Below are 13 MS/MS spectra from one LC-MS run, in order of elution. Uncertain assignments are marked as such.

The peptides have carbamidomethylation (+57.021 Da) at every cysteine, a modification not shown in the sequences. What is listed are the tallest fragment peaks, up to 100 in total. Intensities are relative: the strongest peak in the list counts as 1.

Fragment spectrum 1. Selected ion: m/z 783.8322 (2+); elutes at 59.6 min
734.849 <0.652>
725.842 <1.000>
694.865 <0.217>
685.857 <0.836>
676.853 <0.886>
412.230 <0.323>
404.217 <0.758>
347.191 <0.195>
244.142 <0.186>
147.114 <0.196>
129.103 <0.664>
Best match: RSS(ph)VSS(ph)QGTIGAEK [speculative, 20%] or RSS(ph)VS(ph)SQGTIGAEK [speculative, 20%] or RS(ph)SVS(ph)SQGTIGAEK [speculative, 15%] or RS(ph)SVSS(ph)QGTIGAEK [speculative, 10%] or something unlisted [speculative, 35%]
Matched peaks (first sequence):
y4+ 404.217
y1-H2O+ 129.103
prec-H3PO4++ 734.849
b4-H3PO4+ 412.230
y1+ 147.114
y3+ 347.191
b2+ 244.142

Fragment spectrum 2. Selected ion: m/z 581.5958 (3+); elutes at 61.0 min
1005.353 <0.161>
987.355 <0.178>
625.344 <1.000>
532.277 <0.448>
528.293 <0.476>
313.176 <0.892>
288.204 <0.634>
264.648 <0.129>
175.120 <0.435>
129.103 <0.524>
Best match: KTDSGDY(ph)GTLPPQQR [tentative, 50%] or KTDS(ph)GDYGTLPPQQR [speculative, 25%] or KT(ph)DSGDYGTLPPQQR [speculative, 10%]
Organism: Caenorhabditis elegans
Matched peaks (first sequence):
y5+ 625.344
y5++ 313.176
y4+ 528.293
y1+ 175.120
b9-H2O+ 987.355
b9+ 1005.353
y4++ 264.648

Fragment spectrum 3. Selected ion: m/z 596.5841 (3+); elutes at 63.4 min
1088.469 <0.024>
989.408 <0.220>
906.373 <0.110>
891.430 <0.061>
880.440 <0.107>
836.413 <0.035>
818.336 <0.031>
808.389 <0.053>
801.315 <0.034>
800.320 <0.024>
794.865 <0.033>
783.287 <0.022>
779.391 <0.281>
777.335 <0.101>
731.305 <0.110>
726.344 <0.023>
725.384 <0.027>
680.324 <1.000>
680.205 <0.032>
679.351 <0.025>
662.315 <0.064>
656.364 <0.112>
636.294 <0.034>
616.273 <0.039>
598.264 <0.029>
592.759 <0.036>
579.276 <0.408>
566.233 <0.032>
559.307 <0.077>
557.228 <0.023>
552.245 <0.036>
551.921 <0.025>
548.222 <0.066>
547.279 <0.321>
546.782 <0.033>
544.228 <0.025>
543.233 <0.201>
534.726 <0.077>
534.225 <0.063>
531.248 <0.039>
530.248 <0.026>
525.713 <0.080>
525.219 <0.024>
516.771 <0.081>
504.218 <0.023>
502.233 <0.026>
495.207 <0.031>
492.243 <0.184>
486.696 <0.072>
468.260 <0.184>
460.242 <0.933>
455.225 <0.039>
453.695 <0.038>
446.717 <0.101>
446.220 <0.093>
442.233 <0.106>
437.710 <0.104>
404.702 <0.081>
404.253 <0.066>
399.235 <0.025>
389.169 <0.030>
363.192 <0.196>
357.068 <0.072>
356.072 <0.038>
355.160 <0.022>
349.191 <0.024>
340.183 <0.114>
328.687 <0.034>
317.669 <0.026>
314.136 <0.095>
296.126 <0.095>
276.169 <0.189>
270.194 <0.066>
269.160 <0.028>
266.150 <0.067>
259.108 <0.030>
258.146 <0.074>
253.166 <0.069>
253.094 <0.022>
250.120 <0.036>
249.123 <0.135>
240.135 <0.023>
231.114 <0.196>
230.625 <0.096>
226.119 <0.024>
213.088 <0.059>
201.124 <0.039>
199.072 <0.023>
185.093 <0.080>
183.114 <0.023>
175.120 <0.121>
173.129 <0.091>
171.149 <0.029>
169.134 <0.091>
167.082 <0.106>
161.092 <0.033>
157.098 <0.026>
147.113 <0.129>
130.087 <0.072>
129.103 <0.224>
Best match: EFDKNDSES(ph)PVPSEK [fair, 80%] or EFDKNDS(ph)ESPVPSEK [speculative, 10%]
Organism: Caenorhabditis elegans
Matched peaks (first sequence):
y4+ 460.242
y1-H2O+ 129.103
y3+ 363.192
a2+ 249.123
y1+ 147.113
y6+ 656.364
b6-H2O+ 731.305
y4-H2O+ 442.233
y4++ 230.625
int. PSE 314.136
int. PSE-H2O 296.126
y5+ 559.307
y2-H2O+ 258.146
y1-NH3+ 130.087
b5-H2O+ 616.273
y6++ 328.687
b10-H3PO4++ 566.233
b7-H2O+ 818.336
b2-H2O+ 259.108
y7-H3PO4+ 725.384
b4-H2O+ 502.233

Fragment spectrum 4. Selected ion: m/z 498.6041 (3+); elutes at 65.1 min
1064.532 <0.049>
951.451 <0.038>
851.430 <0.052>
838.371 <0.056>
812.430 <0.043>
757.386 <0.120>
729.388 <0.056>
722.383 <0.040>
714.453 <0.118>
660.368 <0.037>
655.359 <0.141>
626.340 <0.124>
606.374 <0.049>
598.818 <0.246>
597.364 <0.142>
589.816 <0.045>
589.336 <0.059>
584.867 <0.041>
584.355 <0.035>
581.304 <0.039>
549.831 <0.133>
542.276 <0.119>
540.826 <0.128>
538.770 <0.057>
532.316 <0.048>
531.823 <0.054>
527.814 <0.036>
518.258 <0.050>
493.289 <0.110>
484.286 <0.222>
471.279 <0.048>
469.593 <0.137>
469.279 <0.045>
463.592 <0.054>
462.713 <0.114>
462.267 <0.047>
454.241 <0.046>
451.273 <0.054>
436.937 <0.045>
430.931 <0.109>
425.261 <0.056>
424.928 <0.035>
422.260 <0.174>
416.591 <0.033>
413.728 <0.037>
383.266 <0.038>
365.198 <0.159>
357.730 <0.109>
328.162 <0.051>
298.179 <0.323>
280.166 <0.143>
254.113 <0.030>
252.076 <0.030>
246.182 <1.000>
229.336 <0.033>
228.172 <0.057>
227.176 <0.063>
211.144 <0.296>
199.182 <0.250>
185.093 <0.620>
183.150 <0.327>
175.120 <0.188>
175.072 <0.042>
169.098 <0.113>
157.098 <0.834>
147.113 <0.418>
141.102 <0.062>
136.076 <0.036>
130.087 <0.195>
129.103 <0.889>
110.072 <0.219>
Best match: SPLIT(ph)TSPKKDVK [tentative, 45%] or SPLITTS(ph)PKKDVK [speculative, 35%] or SPLITT(ph)SPKKDVK [speculative, 15%]
Organism: Caenorhabditis elegans
Matched peaks (first sequence):
y2+ 246.182
y1-H2O+ 129.103
a2+ 157.098
b2+ 185.093
y1+ 147.113
int. PL-CO 183.150
b3+ 298.179
int. PL 211.144
int. LI-CO 199.182
y10++ 598.818
y1-NH3+ 130.087
b3-H2O+ 280.166
y11++ 655.359
y12+++ 469.593
y10-H3PO4++ 549.831
y9++ 542.276
y6+ 714.453
y9-H3PO4++ 493.289
y6++ 357.730
int. LI 227.176
y2-H2O+ 228.172
y11-H3PO4++ 606.374
int. PKKD 469.279
y10-H2O++ 589.816

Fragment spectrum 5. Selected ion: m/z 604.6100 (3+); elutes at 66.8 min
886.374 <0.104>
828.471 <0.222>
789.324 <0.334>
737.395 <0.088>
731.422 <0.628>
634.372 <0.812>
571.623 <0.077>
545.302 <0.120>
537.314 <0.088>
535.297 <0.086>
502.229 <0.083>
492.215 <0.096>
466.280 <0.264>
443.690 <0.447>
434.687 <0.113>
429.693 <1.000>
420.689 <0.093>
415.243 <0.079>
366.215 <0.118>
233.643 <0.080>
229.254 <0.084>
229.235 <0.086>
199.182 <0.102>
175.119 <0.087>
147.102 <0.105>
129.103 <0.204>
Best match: SREESMS(ph)PPPPAPPPR [fair, 80%] or SREES(ph)MSPPPPAPPPR [speculative, 15%]
Organism: Caenorhabditis elegans
Matched peaks (first sequence):
y6+ 634.372
y7+ 731.422
b8-H3PO4++ 443.690
b7-H3PO4+ 789.324
y4+ 466.280
y8+ 828.471
y7++ 366.215
b8-H3PO4+ 886.374
b9-H3PO4++ 492.215
y5+ 537.314
y1+ 175.119
b4+ 502.229
y4++ 233.643

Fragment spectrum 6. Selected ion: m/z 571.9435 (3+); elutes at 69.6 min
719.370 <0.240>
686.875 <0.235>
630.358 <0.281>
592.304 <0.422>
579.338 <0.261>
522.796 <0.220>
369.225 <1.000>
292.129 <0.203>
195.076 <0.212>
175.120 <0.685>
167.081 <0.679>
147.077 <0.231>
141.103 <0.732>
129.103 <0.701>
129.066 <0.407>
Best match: S(ph)SSTNLSAQKQDIVR [speculative, 30%] or SSS(ph)TNLSAQKQDIVR [speculative, 25%] or SS(ph)STNLSAQKQDIVR [speculative, 25%] or something unlisted [speculative, 20%]
Organism: Caenorhabditis elegans
Matched peaks (first sequence):
y1+ 175.120
y5+ 630.358
y10++ 579.338
y9++ 522.796

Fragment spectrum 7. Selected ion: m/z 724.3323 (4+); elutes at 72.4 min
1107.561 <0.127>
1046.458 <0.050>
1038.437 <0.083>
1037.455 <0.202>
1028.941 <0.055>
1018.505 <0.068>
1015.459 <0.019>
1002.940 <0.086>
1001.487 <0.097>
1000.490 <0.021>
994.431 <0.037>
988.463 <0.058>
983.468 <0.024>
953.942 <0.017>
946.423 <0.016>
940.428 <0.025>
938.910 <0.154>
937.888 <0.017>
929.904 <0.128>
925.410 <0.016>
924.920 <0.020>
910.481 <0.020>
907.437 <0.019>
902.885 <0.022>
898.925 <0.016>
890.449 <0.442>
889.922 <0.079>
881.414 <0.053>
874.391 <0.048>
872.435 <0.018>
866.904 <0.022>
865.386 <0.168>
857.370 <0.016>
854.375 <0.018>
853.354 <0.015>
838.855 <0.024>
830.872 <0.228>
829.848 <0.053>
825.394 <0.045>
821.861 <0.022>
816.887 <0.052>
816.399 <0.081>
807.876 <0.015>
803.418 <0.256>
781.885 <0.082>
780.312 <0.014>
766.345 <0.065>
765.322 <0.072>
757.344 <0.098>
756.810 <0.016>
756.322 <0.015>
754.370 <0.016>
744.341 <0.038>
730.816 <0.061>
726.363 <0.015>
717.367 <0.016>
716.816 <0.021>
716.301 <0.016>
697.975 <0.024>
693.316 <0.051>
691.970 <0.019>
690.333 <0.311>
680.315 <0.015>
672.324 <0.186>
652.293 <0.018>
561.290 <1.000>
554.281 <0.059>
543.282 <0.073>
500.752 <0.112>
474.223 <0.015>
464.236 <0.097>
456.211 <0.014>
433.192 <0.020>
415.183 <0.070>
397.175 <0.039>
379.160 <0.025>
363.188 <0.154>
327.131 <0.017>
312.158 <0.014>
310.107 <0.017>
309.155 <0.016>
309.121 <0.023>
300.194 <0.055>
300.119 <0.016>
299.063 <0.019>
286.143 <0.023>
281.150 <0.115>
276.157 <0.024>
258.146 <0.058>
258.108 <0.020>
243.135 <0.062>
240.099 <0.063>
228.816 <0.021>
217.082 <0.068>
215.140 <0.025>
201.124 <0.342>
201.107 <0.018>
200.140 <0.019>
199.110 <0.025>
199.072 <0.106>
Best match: SIVSTEHRQS(ph)PTQESEQSLEPTSEK [good, 90%]
Backbone bonds with an ion: 15 of 24 | Organism: Caenorhabditis elegans | Stretches of unproven order: S1-I2, S4-H7, Q9-Q13, E24-K25
Matched peaks:
y5+ 561.290
y8+ 890.449
b2+ 201.124
y6+ 690.333
y7+ 803.418
b14++ 830.872
b18-H2O++ 1037.455
y6-H2O+ 672.324
b15-H2O++ 865.386
y3+ 363.188
b16++ 938.910
b16-H2O++ 929.904
b10-H3PO4+ 1107.561
y5++ 281.150
y9-H2O++ 500.752
int. ES-H2O 199.072
b13-H2O++ 757.344
y4+ 464.236
y9-NH3+ 1001.487
b17++ 1002.940
b14-H3PO4++ 781.885
b16-H3PO4++ 889.922
y5-H2O+ 543.282
int. EPTS 415.183
y9+ 1018.505
int. ES 217.082
b13++ 766.345
int. QE-H2O 240.099
int. LE 243.135
b10-H3PO4++ 554.281
y2-H2O+ 258.146
b3+ 300.194
b12-H2O++ 693.316
b18++ 1046.458
b15++ 874.391
b15-H3PO4++ 825.394
b17-NH3++ 994.431
int. PT 199.110
int. LE-CO 215.140
y2+ 276.157
b18+++ 697.975
int. PTS 286.143
b14-H2O++ 821.861
y9-H2O+ 1000.490
b8+ 910.481
int. QE 258.108
y8-H2O+ 872.435
b17-H3PO4++ 953.942
b7+ 754.370
b13-H3PO4++ 717.367
int. PTQE 456.211

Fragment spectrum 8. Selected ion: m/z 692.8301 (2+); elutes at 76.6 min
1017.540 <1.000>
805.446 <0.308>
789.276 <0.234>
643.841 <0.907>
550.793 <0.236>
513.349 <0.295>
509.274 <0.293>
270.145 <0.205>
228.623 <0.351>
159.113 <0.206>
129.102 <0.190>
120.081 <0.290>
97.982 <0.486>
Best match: SVT(ph)PDYEPLRK [good, 85%] or something unlisted [speculative, 15%]
Backbone bonds with an ion: 3 of 10 | Organism: Caenorhabditis elegans | Stretches of unproven order: S1-T3, P4-D5, Y6-E7, P8-K11
Matched peaks:
y8+ 1017.540
prec-H3PO4++ 643.841
y6+ 805.446
y4+ 513.349
y8++ 509.274
y9-H3PO4++ 550.793
a2+ 159.113
b3-H3PO4+ 270.145
y1-H2O+ 129.102

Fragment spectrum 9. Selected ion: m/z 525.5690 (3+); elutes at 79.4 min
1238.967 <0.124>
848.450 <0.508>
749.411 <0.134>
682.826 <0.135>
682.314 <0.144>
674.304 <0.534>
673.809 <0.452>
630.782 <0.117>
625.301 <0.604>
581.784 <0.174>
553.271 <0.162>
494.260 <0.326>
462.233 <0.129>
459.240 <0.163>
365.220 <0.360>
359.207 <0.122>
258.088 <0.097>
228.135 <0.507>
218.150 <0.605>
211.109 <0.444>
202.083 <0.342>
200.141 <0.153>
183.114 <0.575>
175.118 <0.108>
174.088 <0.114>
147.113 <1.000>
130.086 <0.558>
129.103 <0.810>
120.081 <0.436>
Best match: INSGGMS(ph)PEKEFAK [firm, 99%]
Backbone bonds with an ion: 7 of 13 | Organism: Caenorhabditis elegans | Stretches of unproven order: I1-N2, G4-S7, P8-K10
Matched peaks:
y1+ 147.113
y1-H2O+ 129.103
y2+ 218.150
y12-H3PO4++ 625.301
y3++ 183.114
y1-NH3+ 130.086
y7+ 848.450
b2+ 228.135
b2-NH3+ 211.109
imm. F 120.081
y3+ 365.220
int. NS 202.083
y4+ 494.260
y11-H3PO4++ 581.784
y8-H3PO4++ 459.240
y10-H3PO4++ 553.271
a2+ 200.141
y13-H3PO4++ 682.314
y11++ 630.782
int. NS-CO 174.088

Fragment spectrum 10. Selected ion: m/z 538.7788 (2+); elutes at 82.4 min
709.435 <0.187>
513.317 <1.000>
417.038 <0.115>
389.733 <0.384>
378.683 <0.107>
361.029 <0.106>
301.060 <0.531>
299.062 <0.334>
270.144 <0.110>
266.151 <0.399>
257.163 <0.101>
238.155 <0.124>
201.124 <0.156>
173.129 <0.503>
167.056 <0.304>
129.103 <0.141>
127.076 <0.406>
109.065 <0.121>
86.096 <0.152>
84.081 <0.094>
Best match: SIS(ph)PVPQIR [good, 90%]
Backbone bonds with an ion: 3 of 8 | Organism: Caenorhabditis elegans | Stretches of unproven order: S1-I2, P4-V5, P6-R9
Matched peaks:
y4+ 513.317
a2+ 173.129
y7-H3PO4++ 389.733
y6+ 709.435
b2+ 201.124
imm. L/I 86.096
b3-H3PO4+ 270.144
y4++ 257.163

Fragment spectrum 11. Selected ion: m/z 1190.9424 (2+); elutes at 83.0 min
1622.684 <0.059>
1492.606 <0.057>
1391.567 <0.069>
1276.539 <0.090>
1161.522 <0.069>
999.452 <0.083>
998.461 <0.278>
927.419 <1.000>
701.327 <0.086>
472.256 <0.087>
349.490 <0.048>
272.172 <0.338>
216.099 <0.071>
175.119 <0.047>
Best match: SQFS(ph)DDETDDYAPEGGDAEPR [fair, 80%] or SQFSDDET(ph)DDYAPEGGDAEPR [speculative, 10%] or S(ph)QFSDDETDDYAPEGGDAEPR [speculative, 10%]
Organism: Caenorhabditis elegans
Matched peaks (first sequence):
y9+ 927.419
y2+ 272.172
y10+ 998.461
y12+ 1276.539
y4+ 472.256
y7+ 701.327
b2+ 216.099
y11+ 1161.522
y13+ 1391.567
y14+ 1492.606
y1+ 175.119

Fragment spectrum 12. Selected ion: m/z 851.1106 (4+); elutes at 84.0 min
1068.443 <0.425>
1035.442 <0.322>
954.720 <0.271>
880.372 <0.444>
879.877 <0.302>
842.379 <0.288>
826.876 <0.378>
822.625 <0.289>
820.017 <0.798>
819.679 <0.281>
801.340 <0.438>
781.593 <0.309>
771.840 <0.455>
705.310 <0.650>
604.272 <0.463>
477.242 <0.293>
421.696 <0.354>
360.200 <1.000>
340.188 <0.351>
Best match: SIPEIHTS(ph)PSEEQQSEHFESAEHTEDQGR [tentative, 55%] or S(ph)IPEIHTSPSEEQQSEHFESAEHTEDQGR [speculative, 20%] or SIPEIHTSPS(ph)EEQQSEHFESAEHTEDQGR [speculative, 5%] or SIPEIHT(ph)SPSEEQQSEHFESAEHTEDQGR [speculative, 5%]
Organism: Caenorhabditis elegans
Matched peaks (first sequence):
y3+ 360.200
y21+++ M+1 820.017
y6+ 705.310
y5+ 604.272
y13++ 771.840
y15++ M+1 880.372
y7++ 421.696
int. IPE 340.188
y26+++ 1035.442
y15++ 879.877
y7+ 842.379
y21+++ 819.679
y24+++ 954.720

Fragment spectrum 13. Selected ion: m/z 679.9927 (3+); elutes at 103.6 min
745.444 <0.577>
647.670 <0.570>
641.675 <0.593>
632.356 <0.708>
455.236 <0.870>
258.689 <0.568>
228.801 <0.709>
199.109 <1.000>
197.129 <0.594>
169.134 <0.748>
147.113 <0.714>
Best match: TPVNLDDS(ph)LEEIDKIEK [fair, 70%] or T(ph)PVNLDDSLEEIDKIEK [speculative, 15%]
Organism: Caenorhabditis elegans
Matched peaks (first sequence):
b2+ 199.109
y1+ 147.113
y5+ 632.356
y6+ 745.444

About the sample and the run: Sample origin: Caenorhabditis elegans. Recorded for this sample: material: whole animals, neuronal proteins labelled by TurboID; genotype: pan-neuronal pkc-1(A160E) gain of function; pan-neuronal TurboID; time: young adult; extract: streptavidin-enriched proteins, phosphopeptides. Enzyme used for proteolysis: trypsin. Data were collected with HCD fragmentation on Q Exactive HF.